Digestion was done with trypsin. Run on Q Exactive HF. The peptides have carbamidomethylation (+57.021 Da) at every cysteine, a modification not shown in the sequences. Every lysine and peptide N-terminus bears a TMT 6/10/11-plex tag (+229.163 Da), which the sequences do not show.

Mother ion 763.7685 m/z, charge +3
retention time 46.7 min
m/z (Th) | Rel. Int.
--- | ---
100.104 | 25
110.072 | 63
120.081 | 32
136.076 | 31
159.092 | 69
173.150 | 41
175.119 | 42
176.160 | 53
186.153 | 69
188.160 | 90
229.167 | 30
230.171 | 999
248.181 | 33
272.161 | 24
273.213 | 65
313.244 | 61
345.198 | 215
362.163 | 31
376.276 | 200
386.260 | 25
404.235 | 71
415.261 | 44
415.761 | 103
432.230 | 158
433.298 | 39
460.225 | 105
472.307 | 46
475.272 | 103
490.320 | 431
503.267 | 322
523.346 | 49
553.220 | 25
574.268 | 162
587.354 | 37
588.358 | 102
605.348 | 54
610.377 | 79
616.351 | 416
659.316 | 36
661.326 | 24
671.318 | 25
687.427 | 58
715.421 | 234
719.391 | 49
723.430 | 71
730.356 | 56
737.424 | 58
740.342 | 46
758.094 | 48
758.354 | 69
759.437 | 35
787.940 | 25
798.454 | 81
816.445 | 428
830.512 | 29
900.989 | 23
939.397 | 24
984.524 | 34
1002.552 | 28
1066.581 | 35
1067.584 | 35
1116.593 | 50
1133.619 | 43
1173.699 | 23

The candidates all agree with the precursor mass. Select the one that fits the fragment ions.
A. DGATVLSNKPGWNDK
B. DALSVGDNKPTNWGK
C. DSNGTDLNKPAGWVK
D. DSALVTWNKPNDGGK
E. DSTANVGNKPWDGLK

Answer: D

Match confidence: firm
What each peak is: {"159.092": "imm W", "230.171": "intact tag", "272.161": "internal SAL", "345.198": "b1", "376.276": "y1", "404.235": "a2", "432.230": "b2", "433.298": "y2", "472.307": "y3-H2O", "475.272": "a3", "490.320": "y3", "503.267": "b3", "587.354": "y7^2", "588.358": "a4", "605.348": "y4", "616.351": "b4", "687.427": "a5", "715.421": "b5", "719.391": "y5", "737.424": "b9^2", "758.094": "prec-NH3^3", "759.437": "internal TWNK", "787.940": "y10^2", "798.454": "b6-H2O", "816.445": "y6", "1002.552": "b7", "1116.593": "b8", "1173.699": "y7"}